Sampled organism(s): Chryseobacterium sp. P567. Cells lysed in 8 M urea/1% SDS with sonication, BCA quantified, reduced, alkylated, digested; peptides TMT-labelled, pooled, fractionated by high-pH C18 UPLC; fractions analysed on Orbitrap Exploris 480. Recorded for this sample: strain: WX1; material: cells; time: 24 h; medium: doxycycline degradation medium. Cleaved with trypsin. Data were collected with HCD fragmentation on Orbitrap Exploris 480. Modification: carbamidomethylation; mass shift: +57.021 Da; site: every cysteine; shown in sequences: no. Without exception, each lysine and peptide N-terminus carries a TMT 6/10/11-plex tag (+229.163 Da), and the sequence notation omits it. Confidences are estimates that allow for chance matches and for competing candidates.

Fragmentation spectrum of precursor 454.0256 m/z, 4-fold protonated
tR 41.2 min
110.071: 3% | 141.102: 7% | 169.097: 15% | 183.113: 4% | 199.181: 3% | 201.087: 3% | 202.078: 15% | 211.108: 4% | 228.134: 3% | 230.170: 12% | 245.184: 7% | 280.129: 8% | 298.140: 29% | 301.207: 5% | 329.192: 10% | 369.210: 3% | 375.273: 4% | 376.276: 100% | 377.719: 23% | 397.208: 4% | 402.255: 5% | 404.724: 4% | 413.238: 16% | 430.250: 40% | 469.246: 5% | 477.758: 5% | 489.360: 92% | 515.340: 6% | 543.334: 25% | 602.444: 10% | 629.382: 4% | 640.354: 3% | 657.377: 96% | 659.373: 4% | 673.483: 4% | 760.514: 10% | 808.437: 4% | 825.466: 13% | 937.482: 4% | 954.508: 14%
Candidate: AEINPAEVSAILK
ID confidence: firm
PTMs: only the fixed ones; Molecular formula: C76[13C]8H143N17[15N]2O24; Monoisotopic mass: 1812.0762 Da; Mass error: -1.6 ppm; Share of listed intensity explained: 84%; Measured neutral mass: 1812.073 Da; Order taken from the database: P5-A6
Fragment annotation: y1 = 376.276, b4 = 657.377, y2 = 489.360, b2 = 430.250, internal-PAE = 298.140, b3 = 543.334, internal-PA = 169.097, b7 = 954.508, b6 = 825.466, intact tag = 230.170, y3 = 602.444, y5 = 760.514, internal-PAE-H2O = 280.129, y2++ = 245.184, internal-PA-CO = 141.102, a3 = 515.340, a2 = 402.255, b1 = 301.207, y4 = 673.483, internal-PAEV = 397.208, b7-NH3 = 937.482, a4 = 629.382, b6-NH3 = 808.437, internal-AE = 201.087, internal-IN = 228.134, b4-NH3 = 640.354